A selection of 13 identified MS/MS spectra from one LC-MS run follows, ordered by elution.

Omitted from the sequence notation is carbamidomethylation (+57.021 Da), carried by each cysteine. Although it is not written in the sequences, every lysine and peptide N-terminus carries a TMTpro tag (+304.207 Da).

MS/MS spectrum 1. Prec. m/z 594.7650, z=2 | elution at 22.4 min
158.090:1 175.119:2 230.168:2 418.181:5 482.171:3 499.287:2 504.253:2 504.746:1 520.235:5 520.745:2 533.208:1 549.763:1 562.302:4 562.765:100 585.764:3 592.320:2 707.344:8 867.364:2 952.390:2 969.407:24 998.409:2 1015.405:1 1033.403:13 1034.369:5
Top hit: SAEDCM[+15.9949]R
Conf.: 0.90
Elemental formula: C39[13C]7H78N12[15N]2O18S2
Mass error: -6.8 ppm
Peak identities: 707.34 is b4; 585.76 is p-H2O++; 175.12 is y1; 592.32 is b3; 158.09 is y1-NH3

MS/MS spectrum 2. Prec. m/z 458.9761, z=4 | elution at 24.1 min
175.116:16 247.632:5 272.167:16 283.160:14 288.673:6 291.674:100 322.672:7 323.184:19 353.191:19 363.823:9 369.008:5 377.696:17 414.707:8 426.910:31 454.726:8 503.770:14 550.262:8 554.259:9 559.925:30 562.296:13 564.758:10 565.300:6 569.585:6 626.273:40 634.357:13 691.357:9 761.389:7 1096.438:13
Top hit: REDQMDGDGPRPR
Conf.: 0.90
Elemental formula: C67[13C]7H122N24[15N]2O26S
Mass error: -9.1 ppm
Protein's organism: Homo sapiens
Peak identities: 291.67 is y5++; 626.27 is b8++; 353.19 is b3++; 377.70 is y7++; 175.12 is y1; 272.17 is y2; 283.16 is y5-NH3++; 564.76 is y10++

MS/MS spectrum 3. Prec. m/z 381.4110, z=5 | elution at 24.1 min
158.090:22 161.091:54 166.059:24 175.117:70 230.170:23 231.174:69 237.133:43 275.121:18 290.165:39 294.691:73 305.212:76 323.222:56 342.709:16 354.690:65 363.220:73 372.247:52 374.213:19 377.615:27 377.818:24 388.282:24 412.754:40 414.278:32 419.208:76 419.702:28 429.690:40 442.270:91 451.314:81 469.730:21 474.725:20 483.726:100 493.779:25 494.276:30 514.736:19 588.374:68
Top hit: HHEEEIVHHK
Conf.: 0.99
Elemental formula: C72[13C]14H133N21[15N]4O23
Mass error: -9.0 ppm
Protein's organism: Homo sapiens
Peak identities: 483.73 is b5++; 442.27 is b1; 451.31 is y1; 305.21 is intact tag; 419.21 is b4++; 363.22 is y3++; 294.69 is y2++; 588.37 is y2; 354.69 is b3++; 237.13 is internal-VH; 412.75 is y4++; 290.17 is b2++; 414.28 is a1; 474.73 is b5-H2O++; 275.12 is internal-HH

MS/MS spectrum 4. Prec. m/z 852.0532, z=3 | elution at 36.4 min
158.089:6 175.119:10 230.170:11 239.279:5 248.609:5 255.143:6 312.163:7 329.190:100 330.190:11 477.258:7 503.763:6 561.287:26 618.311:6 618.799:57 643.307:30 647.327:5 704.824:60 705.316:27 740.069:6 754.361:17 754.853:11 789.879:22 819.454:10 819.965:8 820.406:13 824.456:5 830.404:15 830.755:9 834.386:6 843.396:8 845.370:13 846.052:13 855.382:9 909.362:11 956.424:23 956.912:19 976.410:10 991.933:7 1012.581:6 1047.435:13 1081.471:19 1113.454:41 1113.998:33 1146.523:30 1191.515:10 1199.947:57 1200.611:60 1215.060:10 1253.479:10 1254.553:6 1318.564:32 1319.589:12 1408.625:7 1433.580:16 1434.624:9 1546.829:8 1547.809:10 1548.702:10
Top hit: SSRLEEDDGDVAMSDAQDGPR
Conf.: 0.99
Elemental formula: C95[13C]7H165N29[15N]2O43S
Mass error: -7.7 ppm
Protein's organism: Homo sapiens
Peak identities: 329.19 is y3; 704.82 is b10++; 618.80 is b8++; 1318.56 is y13; 643.31 is y6; 1146.52 is y11; 561.29 is b7++; 956.42 is b15++; 789.88 is b12++; 754.36 is b11++; 1433.58 is y14; 1047.44 is y10; 845.37 is y8; 846.05 is p-H2O+++; 175.12 is y1; 976.41 is y9; 855.38 is b13++; 991.93 is b16++; 312.16 is y3-NH3; 1408.63 is b10; 158.09 is y1-NH3; 255.14 is y2-NH3; 647.33 is b9++

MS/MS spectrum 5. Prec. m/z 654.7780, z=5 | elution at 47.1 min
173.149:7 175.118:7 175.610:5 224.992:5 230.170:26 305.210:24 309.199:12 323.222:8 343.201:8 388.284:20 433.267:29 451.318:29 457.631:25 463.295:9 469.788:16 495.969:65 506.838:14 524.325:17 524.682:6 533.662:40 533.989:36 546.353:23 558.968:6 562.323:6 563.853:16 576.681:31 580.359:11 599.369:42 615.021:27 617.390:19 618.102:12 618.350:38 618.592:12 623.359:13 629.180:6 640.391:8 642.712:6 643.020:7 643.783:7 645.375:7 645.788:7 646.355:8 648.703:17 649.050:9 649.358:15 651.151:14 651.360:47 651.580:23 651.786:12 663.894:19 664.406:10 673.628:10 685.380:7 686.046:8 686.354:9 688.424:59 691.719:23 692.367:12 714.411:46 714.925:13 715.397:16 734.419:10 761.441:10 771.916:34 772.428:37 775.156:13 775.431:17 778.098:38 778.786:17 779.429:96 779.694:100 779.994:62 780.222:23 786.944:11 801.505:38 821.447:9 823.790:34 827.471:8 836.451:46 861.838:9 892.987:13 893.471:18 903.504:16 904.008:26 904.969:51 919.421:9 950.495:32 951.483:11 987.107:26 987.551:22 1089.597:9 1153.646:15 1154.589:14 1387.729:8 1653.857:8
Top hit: QIAAIHKDLEDTEANKEK
Conf.: 0.99
Elemental formula: C119[13C]28H245N29[15N]8O44
Mass error: -7.2 ppm
Peak identities: 495.97 is b8+++; 688.42 is b4; 714.41 is y7++; 836.45 is y9++; 599.37 is y5++; 533.66 is b9+++; 801.51 is b5; 778.10 is y12+++; 823.79 is y13+++; 771.92 is y8++; 950.50 is y11++; 576.68 is b10+++; 433.27 is b1; 451.32 is y1; 615.02 is b11+++; 457.63 is b7+++; 305.21 is intact tag; 546.35 is b2; 691.72 is b13+++; 663.89 is y6++; 617.39 is b3; 648.70 is b12+++; 563.85 is y4++; 715.40 is b14+++; 469.79 is b6++; 506.84 is y3++; 892.99 is y10++; 580.36 is y2; 1653.86 is y9-H2O

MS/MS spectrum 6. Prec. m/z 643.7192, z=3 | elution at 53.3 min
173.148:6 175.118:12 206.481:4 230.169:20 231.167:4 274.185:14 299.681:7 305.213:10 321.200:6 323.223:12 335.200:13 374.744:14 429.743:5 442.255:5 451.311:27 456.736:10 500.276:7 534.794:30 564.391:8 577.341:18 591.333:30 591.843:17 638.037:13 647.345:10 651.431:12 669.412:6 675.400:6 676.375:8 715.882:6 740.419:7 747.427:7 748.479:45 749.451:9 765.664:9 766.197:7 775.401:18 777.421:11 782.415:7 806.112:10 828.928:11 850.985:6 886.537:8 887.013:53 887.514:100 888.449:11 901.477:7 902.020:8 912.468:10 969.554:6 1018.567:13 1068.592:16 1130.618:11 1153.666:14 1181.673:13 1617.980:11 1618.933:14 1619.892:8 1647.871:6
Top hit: RMPPPANLPSLK
Conf.: 0.90
Elemental formula: C75[13C]14H151N19[15N]4O21S
Mass error: -8.8 ppm
Peak identities: 748.48 is y4; 534.79 is b7++; 591.33 is b8++; 451.31 is y1; 1068.59 is b7; 274.19 is y2-NH3++; 374.74 is y4++; 1153.67 is a8; 1181.67 is b8; 638.04 is p-NH3+++; 651.43 is y3; 305.21 is intact tag; 564.39 is y2; 669.41 is y10++; 442.26 is b5++
Likely interfering peptide: ELETVAAHQFPEVR (3+, m/z 644.01): 175.12 is y1; 500.28 is y4; 647.35 is y5; 676.38 is b3; 775.40 is y6; 777.42 is b4; 1018.57 is b7

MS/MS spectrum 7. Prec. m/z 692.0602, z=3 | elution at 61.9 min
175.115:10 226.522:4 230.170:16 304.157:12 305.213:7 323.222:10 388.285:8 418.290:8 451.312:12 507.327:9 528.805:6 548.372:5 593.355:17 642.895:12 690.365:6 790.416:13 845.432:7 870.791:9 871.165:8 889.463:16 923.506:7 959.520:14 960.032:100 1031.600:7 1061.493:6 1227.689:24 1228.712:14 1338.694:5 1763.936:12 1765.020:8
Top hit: KLYGDVPFIEER
Conf.: 0.90
Elemental formula: C84[13C]14H154N18[15N]4O26
Mass error: -8.1 ppm
Peak identities: 593.36 is b5++; 889.46 is y7; 790.42 is y6; 642.90 is b6++; 304.16 is y2; 175.12 is y1; 507.33 is b3++; 305.21 is intact tag; 1061.49 is y9

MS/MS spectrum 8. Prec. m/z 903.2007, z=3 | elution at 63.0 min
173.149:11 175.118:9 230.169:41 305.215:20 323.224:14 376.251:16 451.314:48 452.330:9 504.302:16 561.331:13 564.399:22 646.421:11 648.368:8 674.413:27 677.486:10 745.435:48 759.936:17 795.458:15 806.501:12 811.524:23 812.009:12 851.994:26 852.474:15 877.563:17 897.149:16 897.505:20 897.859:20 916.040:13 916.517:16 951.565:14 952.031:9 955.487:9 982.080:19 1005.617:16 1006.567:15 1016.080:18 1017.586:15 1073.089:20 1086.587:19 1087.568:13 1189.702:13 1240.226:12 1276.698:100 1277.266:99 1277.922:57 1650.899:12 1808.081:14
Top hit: AQGIAPEDKAIQAELLK
Conf.: 0.99
Elemental formula: C103[13C]21H210N24[15N]6O35
Mass error: -11.0 ppm
Protein's organism: Homo sapiens
Peak identities: 451.31 is y1; 674.41 is b4; 851.99 is b11++; 811.52 is y9++; 564.40 is y2; 305.22 is intact tag; 1086.59 is b8; 982.08 is y12++; 1016.08 is b14++; 759.94 is b9++; 877.56 is y5; 376.25 is b1; 504.30 is b2; 1005.62 is y6; 795.46 is b10++; 951.57 is b13++; 561.33 is b3; 916.04 is b12++; 646.42 is a4; 677.49 is y3

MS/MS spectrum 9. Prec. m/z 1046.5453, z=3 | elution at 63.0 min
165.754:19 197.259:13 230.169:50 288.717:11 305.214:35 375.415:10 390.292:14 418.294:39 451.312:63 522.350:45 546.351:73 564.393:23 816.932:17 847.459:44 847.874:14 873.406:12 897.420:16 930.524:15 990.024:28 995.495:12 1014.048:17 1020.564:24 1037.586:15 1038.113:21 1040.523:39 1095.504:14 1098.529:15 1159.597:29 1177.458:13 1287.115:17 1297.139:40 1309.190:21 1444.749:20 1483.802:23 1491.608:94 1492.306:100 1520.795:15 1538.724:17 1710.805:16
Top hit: LQPTWNDLGDKYNSMEDAK
Conf.: 0.90
Elemental formula: C120[13C]21H220N28[15N]6O43S
Mass error: -5.7 ppm
Protein's organism: Homo sapiens
Peak identities: 546.35 is b2; 451.31 is y1; 522.35 is y2; 847.46 is y9++; 1040.52 is p-H2O+++; 418.29 is b1; 1159.60 is b7; 990.02 is y12++; 1020.56 is b12++; 1444.75 is b10; 1098.53 is y7; 930.52 is b5; 390.29 is a1

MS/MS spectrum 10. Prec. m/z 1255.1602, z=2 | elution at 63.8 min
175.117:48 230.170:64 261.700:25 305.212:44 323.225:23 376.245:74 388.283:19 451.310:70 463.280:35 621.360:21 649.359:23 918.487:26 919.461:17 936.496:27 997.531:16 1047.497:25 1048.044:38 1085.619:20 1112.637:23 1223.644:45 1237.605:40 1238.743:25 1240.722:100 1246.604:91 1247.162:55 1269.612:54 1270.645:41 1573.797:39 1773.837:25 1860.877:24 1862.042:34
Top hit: ASWSSLSMDEKVELYR
Conf.: 0.90
Elemental formula: C99[13C]14H179N23[15N]4O34S
Mass error: -4.8 ppm
Protein's organism: Homo sapiens
Peak identities: 1240.72 is y7; 376.25 is b1; 1269.61 is b9; 175.12 is y1; 305.21 is intact tag; 1573.80 is y10; 463.28 is b2; 936.50 is b6; 918.49 is b6-H2O; 649.36 is b3; 621.36 is a3

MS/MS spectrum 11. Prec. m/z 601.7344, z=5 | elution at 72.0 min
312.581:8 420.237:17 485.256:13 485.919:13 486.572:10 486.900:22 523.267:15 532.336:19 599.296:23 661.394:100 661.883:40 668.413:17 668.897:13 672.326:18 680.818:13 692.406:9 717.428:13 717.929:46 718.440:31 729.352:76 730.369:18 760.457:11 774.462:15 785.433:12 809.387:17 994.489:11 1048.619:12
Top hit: NLELKDLLPYGFAIHHAGMTR
Conf.: 0.90
Elemental formula: C125[13C]14H220N32[15N]4O35S
Mass error: -8.6 ppm
Peak identities: 661.39 is b6++; 729.35 is y13++; 717.93 is b7++; 599.30 is y11++; 532.34 is b2; 672.33 is y6; 809.39 is y7; 774.46 is b4; 680.82 is y12++; 486.57 is y13+++

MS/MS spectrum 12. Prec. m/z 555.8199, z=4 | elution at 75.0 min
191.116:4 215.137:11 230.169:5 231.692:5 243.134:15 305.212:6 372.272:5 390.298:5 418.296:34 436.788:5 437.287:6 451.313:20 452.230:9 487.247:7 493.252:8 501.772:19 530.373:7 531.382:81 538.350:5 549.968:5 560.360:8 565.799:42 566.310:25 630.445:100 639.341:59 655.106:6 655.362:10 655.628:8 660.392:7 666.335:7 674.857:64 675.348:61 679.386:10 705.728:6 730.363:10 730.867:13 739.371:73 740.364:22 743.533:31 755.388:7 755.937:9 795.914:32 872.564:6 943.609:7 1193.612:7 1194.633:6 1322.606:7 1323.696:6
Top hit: LVILFSYMAGPLCK
Conf.: 0.90
Elemental formula: C92[13C]14H172N18[15N]4O24S2
Mass error: -9.1 ppm
Peak identities: 630.45 is b3; 739.37 is y10++; 418.30 is b1; 795.91 is y11++; 743.53 is b4; 451.31 is y1; 730.87 is y10-NH3++; 730.36 is y10-H2O++; 305.21 is intact tag; 390.30 is a1

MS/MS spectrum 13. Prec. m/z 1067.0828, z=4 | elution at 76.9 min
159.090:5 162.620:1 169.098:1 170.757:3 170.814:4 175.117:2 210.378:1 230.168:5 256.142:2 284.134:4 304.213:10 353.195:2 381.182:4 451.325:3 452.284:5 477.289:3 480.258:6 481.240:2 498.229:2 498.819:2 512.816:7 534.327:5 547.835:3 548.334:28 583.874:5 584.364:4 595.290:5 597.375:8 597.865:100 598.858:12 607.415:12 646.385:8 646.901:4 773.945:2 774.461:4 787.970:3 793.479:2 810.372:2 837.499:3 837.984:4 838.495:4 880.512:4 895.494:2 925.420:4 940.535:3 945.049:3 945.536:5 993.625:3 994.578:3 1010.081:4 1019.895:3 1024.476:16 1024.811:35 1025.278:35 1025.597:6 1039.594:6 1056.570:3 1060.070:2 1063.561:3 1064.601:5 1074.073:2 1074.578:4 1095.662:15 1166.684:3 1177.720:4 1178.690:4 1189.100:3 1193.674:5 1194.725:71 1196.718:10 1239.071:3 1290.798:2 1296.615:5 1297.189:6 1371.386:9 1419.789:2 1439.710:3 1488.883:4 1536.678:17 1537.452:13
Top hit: KSEAAVPPWVDTNDEETIQQQILALSADKR
Conf.: 0.99
Elemental formula: C169[13C]21H309N43[15N]6O60
Mass error: -3.3 ppm
Protein's organism: Homo sapiens
Peak identities: 597.87 is b6++; 1194.73 is b6; 548.33 is b5++; 1095.66 is b5; 607.42 is y2; 304.21 is y2++; 646.39 is b7++; 512.82 is b4++; 480.26 is internal-VPPW; 945.54 is b12++; 159.09 is Imm-W; 880.51 is y5; 1177.72 is y8; 837.98 is y12++; 477.29 is b3++; 945.05 is y14++; 837.50 is b10++; 1189.10 is b16++; 787.97 is b9++; 175.12 is y1; 1290.80 is y9; 773.95 is y11++; 1060.07 is b14++; 793.48 is y4; 498.23 is internal-PWVD

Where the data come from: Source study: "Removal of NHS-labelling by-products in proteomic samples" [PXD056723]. The study covers Homo sapiens and Bos taurus. The sample: strain: Expi293; material: cell line tryptic peptides; treatment: Tris quench. The peptides come from proteins digested with trypsin. Acquired on Orbitrap Ascend with HCD.